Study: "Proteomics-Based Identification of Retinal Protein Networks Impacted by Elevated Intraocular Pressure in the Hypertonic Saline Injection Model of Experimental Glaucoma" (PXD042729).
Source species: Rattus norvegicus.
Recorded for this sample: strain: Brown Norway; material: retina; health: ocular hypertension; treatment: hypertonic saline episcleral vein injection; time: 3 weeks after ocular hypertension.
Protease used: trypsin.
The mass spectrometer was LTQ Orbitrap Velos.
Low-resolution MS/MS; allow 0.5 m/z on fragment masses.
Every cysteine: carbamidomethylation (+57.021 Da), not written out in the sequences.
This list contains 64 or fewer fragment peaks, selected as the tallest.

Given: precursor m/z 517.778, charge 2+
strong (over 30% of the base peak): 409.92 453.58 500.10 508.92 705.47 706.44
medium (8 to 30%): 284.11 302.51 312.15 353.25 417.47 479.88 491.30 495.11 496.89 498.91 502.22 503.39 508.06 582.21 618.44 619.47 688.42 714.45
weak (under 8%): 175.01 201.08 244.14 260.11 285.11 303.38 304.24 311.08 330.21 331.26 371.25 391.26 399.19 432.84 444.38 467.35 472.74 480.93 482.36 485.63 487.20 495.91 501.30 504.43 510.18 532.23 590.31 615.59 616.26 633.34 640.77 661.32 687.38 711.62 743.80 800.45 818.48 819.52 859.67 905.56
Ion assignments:
mz,ion
312.15,b3-H2O
330.21,b3
353.25,y6²⁺
399.19,b4-H2O
409.92,y7²⁺
453.58,y8²⁺
503.39,y4
504.43,y4 13C
508.92,precursor-H2O²⁺
532.23,b5
618.44,y5
619.47,y5 13C
633.34,b6
687.38,y6-H2O
688.42,y6-NH3
705.47,y6
706.44,y6 13C
714.45,b7-H2O
800.45,y7-H2O
818.48,y7
819.52,y7 13C
905.56,y8
Call: [+42.0106]-SSISDTVKR
Assignment confidence: 0.99
Also possible: none found
Modifications: acetylation on the N-terminus
Formula: C42H75N13O17
Cleavages seen: 6 of 8
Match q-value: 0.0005
Measured neutral mass: 1033.541 Da